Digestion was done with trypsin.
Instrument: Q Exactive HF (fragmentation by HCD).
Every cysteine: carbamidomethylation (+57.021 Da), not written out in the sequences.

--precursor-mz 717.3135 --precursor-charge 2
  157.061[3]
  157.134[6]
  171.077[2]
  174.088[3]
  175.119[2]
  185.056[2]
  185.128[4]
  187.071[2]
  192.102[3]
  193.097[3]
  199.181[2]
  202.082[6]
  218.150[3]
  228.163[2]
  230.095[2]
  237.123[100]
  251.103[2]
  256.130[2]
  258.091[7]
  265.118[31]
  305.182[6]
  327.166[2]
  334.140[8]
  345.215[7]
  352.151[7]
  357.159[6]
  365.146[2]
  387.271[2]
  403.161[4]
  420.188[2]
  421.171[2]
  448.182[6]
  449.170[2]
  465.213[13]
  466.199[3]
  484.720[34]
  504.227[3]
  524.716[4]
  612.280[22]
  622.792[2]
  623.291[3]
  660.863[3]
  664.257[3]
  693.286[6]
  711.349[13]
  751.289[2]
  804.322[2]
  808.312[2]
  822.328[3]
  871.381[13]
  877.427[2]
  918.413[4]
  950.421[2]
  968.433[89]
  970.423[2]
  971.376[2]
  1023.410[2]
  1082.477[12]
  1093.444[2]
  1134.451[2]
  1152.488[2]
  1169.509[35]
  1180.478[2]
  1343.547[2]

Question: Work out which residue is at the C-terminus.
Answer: Lysine (K)

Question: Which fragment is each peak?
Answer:
- a2, 237.123
- y8, 968.433
- y10, 1169.509
- y8++, 484.720
- b2, 265.118
- y5, 612.280
- y4, 465.213
- y7, 871.381
- y6, 711.349
- y9, 1082.477
- b3-H2O, 334.140
- b3, 352.151
- internal-PC, 258.091
- internal-PCV, 357.159
- internal-SN, 202.082
- y3, 305.182
- b4-H2O, 448.182
- internal-PCVF, 504.227
- internal-SN-CO, 174.088
- y2, 218.150
- internal-PCVFC, 664.257
- internal-PC-CO, 230.095
- y8-H2O, 950.421
- y10-NH3, 1152.488
- internal-YS, 251.103
- internal-PCVFCS, 751.289
- internal-YSN, 365.146
- b4-NH3, 449.170

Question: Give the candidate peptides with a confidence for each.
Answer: TYSNPCVFCSAK [confident, 99%]

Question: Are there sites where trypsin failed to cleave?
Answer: No site was missed.

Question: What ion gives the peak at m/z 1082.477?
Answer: m/z 1082.477 is y9: the last 9 residues (NPCVFCSAK), charge 1+.

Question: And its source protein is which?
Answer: Kazal-like domain-containing protein (A0A9L0R9V3), residues 63 to 74.